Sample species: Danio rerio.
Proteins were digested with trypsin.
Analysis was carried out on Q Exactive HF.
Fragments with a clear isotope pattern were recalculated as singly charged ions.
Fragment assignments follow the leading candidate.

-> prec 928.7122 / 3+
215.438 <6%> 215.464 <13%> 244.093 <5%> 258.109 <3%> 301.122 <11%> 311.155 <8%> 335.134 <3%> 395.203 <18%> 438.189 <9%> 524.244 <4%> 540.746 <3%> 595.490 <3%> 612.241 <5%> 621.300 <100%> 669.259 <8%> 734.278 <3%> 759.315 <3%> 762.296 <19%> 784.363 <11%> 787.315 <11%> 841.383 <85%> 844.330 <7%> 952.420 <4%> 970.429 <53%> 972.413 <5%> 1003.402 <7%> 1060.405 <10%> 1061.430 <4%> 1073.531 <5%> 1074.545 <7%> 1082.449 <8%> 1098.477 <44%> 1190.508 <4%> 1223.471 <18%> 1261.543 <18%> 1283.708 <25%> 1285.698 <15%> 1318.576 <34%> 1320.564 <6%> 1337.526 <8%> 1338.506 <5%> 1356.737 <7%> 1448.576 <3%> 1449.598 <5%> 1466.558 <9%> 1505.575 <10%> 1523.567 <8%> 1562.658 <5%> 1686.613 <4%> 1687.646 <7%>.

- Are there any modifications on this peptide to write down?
  Modifications to report: none.

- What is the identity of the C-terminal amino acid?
  R, arginine.

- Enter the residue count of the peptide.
  Its length is 23 residues.

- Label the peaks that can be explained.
  395.20: y3, 524.24: y4, 621.30: y5, 311.16: y5 2+, 784.36: y6, 841.38: y7, 970.43: y8, 1098.48: y9, 1261.54: y10, 1318.58: y11, 438.19: b3, 787.32: b6, 1003.40: b8, 1060.41: b9, 1223.47: b10, 612.24: b10 2+, 1337.53: b11, 669.26: b11 2+, 1466.56: b12, 1523.57: b13, 762.30: b13 2+, 1686.61: b14, 952.42: y8-H2O, 540.75: y9-H2O 2+, 1448.58: b12-H2O, 1505.58: b13-H2O, 759.32: a6, 244.09: int. NE, 258.11: int. QE, 335.13: int. GYN

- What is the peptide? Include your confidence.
  YHHEGYSEGYNEGYQEGYPEGYR, almost certain, 99%

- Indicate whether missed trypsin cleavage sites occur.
  None were missed.

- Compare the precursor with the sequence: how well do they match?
  The calculated m/z is 928.7126, so the error is -0.5 ppm.

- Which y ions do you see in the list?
  y3, y4, y5, y6, y7, y8, y9, y10 and y11.

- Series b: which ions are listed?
  b3, b6, b8, b9, b10, b11, b12, b13 and b14.